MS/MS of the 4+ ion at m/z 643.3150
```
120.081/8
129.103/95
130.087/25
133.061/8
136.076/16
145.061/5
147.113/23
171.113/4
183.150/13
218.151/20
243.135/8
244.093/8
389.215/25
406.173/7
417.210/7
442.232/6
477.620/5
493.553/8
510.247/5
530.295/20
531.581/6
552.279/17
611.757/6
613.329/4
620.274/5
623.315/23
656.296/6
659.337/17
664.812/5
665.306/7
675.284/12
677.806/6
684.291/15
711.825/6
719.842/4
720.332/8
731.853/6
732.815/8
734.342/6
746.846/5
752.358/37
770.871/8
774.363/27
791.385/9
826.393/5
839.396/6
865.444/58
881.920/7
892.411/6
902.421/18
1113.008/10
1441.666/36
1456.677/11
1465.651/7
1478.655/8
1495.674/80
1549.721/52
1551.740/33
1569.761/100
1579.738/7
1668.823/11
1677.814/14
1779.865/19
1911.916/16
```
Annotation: -
Putative peptide: none found
Neutral mass: 2569.231 Da

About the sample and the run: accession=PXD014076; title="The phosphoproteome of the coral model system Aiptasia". Organism: Exaiptasia diaphana. The digest was prepared with trypsin. Charge deconvolution was applied to those fragments whose charge was readable.